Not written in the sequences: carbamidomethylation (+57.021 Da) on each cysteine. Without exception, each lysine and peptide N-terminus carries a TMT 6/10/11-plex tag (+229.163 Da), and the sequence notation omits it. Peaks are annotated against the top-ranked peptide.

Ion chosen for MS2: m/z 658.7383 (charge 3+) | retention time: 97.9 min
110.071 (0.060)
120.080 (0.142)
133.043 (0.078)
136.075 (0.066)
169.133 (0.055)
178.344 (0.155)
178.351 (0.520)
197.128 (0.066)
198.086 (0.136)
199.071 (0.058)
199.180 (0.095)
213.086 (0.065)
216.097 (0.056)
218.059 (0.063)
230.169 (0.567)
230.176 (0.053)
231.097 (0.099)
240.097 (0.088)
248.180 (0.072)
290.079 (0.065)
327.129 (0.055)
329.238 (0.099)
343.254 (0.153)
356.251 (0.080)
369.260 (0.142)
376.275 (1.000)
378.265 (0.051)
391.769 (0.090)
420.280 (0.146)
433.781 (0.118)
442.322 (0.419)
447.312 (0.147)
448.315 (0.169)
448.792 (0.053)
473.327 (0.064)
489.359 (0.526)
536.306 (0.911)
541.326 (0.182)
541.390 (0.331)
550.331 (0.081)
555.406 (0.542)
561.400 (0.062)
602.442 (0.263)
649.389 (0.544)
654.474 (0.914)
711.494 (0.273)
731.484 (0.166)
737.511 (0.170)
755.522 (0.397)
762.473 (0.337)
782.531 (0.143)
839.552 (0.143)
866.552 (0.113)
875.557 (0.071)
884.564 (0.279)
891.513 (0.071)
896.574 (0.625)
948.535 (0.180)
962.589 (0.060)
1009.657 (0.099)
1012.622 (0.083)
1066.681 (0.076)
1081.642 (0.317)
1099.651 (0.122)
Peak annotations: [(376.275, "y1"), (536.306, "y2"), (649.389, "y3"), (762.473, "y4"), (875.557, "y5"), (962.589, "y6"), (343.254, "b1"), (442.322, "b2"), (555.406, "b3"), (654.474, "b4"), (755.522, "b5"), (884.564, "b6"), (1012.622, "b7"), (1099.651, "b8"), (737.511, "b5-H2O"), (866.552, "b6-H2O"), (1081.642, "b8-H2O"), (198.086, "QS-H2O internal"), (213.086, "TE-H2O internal"), (216.097, "QS internal"), (231.097, "TE internal"), (133.043, "Imm-C(cam)"), (230.169, "whole tag")]
Assignment: LVLVTEQSLLICK
P(correct): 0.99
Calculated mass: 1973.2001 Da
Precursor error: -3.5 ppm
Explained intensity: 55%
Bonds covered: 12 of 12
Protein: Tumor protein p63-regulated gene 1-like protein (TPRG1L, Q5T0D9)
Location: 109-121
Residues the ladder does not order: none

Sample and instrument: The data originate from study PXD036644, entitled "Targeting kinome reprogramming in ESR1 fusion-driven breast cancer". The study covers Homo sapiens and Mus musculus. Sample conditions: material: patient-derived xenograft tumor; clinical group: ER-positive breast cancer; fraction: 05. Enzyme used for proteolysis: trypsin. The instrument in this experiment was LTQ Orbitrap; ions were fragmented by HCD.